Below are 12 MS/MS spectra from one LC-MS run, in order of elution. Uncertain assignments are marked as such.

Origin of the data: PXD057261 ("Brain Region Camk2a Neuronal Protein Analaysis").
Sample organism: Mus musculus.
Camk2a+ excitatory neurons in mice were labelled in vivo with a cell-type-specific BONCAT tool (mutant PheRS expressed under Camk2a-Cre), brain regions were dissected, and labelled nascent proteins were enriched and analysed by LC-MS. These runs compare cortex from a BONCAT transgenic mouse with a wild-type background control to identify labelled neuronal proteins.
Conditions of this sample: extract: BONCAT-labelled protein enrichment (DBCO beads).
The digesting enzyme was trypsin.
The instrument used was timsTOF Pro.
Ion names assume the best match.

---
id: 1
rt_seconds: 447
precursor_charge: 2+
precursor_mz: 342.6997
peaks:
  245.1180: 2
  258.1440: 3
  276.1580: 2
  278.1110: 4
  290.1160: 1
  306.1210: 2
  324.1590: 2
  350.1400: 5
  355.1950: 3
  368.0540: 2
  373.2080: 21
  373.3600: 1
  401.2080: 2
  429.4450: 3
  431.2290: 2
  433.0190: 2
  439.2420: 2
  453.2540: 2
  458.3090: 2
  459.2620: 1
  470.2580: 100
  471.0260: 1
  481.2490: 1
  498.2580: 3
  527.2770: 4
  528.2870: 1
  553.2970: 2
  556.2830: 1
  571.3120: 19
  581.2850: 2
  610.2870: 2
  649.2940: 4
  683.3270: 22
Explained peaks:
y4: 373.2080
y6: 571.3120
y4-H2O: 355.1950
y3-H2O: 258.1440
b6: 553.2970
y3: 276.1580
Best candidate: IPTPSGI
Confidence: 35%
Next best: IPTPSGL - 35%

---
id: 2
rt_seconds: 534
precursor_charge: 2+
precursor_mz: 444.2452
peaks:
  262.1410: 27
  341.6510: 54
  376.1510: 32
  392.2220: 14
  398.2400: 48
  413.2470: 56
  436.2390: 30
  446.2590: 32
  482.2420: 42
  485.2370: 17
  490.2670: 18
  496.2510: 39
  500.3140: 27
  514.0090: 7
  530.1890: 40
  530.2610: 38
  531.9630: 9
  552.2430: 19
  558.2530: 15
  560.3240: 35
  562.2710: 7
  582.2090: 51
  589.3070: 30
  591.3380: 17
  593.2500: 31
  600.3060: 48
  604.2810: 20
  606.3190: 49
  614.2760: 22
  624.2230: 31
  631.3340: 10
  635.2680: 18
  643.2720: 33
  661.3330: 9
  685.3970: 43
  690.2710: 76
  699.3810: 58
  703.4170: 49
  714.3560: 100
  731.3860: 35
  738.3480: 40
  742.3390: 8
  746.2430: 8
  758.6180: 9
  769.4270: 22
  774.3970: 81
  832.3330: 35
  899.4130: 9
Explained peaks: no assignments
Best candidate: none found

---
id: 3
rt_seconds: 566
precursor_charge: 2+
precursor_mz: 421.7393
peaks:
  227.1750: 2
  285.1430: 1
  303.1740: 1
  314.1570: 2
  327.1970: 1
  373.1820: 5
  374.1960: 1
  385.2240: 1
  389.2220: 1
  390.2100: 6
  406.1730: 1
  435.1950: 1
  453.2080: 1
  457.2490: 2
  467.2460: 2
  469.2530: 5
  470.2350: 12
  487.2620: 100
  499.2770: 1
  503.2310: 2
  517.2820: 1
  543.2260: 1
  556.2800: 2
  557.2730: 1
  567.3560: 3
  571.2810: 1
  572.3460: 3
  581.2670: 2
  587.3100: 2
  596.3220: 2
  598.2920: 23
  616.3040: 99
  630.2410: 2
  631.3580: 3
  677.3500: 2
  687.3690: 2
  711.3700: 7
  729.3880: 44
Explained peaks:
y4: 487.2620
y5: 616.3040
y6: 729.3880
y5-H2O: 598.2920
y4-NH3: 470.2350
y3: 390.2100
y3-NH3: 373.1820
y4-H2O: 469.2530
b2: 227.1750
y2: 303.1740
Best candidate: LLEPSQR
Confidence: 95%
Next best: n/a
Molecular formula: C36H63N11O12

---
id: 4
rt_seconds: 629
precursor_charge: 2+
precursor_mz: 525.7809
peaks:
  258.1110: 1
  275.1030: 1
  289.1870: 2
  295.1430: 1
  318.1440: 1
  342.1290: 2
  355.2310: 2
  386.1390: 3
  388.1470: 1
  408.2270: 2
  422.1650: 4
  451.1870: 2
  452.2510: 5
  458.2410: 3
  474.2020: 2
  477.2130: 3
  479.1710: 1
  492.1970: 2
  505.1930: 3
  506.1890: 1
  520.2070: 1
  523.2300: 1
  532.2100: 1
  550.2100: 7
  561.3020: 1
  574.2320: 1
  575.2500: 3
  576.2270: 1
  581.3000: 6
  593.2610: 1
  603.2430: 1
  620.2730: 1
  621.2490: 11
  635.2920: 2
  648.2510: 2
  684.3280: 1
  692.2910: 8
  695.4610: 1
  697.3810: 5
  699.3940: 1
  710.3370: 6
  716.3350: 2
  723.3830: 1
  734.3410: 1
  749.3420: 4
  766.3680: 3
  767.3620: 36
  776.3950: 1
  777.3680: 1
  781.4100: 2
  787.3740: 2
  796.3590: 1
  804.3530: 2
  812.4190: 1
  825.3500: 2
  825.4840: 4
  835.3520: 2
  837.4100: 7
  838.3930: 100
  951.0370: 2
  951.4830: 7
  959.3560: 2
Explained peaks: no assignments
Best candidate: no confident match

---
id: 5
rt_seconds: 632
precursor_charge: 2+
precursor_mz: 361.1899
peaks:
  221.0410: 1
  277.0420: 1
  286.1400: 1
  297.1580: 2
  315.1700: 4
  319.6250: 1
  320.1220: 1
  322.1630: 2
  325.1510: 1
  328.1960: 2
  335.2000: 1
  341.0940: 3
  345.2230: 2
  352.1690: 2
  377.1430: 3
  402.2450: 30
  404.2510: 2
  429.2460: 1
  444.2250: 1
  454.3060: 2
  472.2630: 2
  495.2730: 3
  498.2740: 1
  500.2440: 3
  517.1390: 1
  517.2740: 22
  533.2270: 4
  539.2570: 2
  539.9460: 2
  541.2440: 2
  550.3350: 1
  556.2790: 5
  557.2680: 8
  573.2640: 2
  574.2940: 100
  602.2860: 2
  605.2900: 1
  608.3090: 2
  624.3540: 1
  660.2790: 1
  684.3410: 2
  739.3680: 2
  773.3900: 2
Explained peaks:
y6: 574.2940
y4: 402.2450
y5: 517.2740
y6-NH3: 557.2680
y6-H2O: 556.2790
y5-NH3: 500.2440
b4: 377.1430
y3-NH3: 328.1960
y3: 345.2230
internal-DGI: 286.1400
b3: 320.1220
Best candidate: FGDGIGR
Confidence: 90%
Next best: n/a
Molecular formula: C31H48N10O10

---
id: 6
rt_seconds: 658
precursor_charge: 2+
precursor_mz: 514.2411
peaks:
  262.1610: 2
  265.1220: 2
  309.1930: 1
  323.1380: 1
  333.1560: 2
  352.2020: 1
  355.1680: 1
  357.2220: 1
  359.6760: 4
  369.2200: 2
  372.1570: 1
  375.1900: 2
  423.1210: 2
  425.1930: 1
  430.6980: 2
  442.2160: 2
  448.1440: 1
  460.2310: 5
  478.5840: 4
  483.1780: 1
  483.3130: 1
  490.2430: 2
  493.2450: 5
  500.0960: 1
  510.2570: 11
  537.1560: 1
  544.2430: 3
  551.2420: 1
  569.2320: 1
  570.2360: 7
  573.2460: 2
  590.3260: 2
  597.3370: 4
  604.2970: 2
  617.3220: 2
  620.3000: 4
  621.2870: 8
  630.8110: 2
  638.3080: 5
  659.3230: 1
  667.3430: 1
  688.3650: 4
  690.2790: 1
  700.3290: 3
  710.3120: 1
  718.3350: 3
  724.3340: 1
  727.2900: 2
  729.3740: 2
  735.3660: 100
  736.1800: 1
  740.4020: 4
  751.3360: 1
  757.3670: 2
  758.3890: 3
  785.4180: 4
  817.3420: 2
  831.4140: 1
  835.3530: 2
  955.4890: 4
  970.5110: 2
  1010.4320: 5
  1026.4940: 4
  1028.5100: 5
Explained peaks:
y6: 735.3660
y4: 510.2570
y5-NH3: 621.2870
y5: 638.3080
y5-H2O: 620.3000
y6-NH3++: 359.6760
y6-NH3: 718.3350
a2: 265.1220
b3-H2O: 372.1570
Best candidate: EYPQSFEK
Confidence: 90%
Next best: n/a
Molecular formula: C47H66N10O16

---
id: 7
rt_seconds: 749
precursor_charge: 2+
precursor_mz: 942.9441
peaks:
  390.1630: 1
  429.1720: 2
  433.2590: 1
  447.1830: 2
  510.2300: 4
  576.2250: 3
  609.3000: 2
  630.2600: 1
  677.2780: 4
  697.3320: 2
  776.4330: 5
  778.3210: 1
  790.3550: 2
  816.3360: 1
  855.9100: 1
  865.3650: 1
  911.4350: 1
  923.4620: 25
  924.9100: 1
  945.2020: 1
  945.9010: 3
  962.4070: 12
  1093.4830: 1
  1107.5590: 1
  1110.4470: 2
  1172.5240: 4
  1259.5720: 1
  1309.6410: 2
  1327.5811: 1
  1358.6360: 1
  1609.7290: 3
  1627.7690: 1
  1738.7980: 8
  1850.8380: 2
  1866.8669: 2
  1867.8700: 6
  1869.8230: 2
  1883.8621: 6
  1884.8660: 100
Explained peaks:
precursor: 1884.8660
b7: 923.4620
y9: 962.4070
b15: 1738.7980
b6: 776.4330
y6: 677.2780
y5: 576.2250
b11: 1309.6410
y4: 447.1830
y4-H2O: 429.1720
b9: 1107.5590
y3: 390.1630
y7: 778.3210
y8: 865.3650
b3: 433.2590
Best candidate: IYRTELM[Oxidation]PSTTEGDQQ
Confidence: 90%
Next best: n/a
Molecular formula: C78H125N21O31S

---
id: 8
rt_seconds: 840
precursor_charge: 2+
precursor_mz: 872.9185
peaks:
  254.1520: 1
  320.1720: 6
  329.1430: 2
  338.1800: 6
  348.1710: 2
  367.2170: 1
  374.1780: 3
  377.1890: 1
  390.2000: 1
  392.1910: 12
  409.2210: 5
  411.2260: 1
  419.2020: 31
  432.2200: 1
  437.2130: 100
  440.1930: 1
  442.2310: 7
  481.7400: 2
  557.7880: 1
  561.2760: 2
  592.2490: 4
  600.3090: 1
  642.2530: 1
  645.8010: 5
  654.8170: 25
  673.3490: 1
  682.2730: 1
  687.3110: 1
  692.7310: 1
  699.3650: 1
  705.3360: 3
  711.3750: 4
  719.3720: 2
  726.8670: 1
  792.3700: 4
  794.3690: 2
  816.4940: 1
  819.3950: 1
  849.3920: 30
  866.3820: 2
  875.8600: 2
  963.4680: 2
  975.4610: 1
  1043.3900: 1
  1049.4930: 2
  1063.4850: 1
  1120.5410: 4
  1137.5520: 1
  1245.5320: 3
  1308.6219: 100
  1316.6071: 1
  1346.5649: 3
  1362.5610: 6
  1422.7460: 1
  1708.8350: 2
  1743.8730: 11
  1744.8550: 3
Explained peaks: no assignments
Best candidate: none found

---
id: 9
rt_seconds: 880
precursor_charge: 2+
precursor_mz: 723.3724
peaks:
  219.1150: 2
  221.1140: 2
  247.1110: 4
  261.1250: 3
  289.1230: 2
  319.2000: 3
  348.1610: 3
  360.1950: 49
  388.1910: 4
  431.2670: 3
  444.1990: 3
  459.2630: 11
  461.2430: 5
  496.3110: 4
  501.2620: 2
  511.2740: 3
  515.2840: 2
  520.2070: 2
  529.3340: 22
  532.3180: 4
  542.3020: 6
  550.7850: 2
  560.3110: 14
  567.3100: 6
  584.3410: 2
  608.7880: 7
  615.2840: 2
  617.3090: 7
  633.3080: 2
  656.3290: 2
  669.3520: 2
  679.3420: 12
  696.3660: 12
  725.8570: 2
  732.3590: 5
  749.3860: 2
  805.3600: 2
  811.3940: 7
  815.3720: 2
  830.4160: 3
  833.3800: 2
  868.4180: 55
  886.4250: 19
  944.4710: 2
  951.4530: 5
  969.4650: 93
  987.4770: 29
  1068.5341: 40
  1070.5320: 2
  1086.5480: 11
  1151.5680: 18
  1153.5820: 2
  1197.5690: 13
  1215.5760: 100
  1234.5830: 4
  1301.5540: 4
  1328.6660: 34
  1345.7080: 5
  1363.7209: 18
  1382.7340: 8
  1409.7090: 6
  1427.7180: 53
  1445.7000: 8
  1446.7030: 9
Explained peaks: no assignments
Best candidate: unassigned

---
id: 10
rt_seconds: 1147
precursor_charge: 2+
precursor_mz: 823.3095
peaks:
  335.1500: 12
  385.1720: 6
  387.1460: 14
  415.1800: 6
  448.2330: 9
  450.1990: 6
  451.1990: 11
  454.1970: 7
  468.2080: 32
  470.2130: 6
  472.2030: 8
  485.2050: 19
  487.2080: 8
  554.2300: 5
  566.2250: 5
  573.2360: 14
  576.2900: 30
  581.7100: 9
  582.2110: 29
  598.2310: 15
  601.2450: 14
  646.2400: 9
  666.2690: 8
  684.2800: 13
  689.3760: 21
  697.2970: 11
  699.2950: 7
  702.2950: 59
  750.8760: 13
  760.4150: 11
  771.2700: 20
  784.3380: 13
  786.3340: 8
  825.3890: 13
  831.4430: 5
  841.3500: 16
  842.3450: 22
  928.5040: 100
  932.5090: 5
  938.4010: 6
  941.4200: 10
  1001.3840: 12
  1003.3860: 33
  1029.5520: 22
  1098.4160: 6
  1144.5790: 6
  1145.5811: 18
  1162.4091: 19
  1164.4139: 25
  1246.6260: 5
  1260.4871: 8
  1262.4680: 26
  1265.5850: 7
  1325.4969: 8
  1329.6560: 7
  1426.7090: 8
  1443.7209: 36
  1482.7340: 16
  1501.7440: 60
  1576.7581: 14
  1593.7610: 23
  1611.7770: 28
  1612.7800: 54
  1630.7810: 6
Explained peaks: no assignments
Best candidate: unidentified

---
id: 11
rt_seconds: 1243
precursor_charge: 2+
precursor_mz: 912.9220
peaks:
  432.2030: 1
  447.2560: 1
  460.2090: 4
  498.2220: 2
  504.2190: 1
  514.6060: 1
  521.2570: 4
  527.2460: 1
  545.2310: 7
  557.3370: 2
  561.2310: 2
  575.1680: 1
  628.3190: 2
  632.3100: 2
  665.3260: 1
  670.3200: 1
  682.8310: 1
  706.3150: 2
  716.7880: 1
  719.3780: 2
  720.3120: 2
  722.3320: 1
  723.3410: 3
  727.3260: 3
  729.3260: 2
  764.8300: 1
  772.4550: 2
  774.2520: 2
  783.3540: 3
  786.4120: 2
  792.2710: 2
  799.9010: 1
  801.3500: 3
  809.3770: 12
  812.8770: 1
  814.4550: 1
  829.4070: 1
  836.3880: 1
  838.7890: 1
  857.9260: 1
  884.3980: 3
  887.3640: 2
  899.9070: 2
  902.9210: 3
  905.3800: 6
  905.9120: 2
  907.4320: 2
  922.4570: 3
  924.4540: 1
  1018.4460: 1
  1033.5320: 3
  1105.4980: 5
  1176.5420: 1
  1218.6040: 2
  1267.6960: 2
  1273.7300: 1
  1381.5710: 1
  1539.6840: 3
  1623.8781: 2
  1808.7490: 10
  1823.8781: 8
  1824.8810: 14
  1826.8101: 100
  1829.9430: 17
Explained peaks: no assignments
Best candidate: no reliable match

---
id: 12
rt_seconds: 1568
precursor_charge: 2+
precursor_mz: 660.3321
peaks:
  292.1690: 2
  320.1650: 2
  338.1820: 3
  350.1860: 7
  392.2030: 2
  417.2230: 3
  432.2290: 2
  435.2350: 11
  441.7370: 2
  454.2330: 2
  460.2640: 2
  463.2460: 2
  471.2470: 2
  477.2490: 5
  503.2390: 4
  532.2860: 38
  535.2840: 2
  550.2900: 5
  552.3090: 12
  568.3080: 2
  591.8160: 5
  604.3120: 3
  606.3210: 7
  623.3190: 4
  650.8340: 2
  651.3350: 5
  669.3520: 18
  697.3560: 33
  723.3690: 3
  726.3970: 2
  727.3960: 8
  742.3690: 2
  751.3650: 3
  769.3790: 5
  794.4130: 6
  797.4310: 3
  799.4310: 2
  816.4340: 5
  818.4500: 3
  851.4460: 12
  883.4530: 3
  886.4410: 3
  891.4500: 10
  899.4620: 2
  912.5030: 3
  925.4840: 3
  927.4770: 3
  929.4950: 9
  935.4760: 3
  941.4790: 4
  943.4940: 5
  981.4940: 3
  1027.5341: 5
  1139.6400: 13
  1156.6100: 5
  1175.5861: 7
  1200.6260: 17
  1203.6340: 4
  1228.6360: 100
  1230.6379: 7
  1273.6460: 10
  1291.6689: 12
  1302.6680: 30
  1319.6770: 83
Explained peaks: no assignments
Best candidate: none found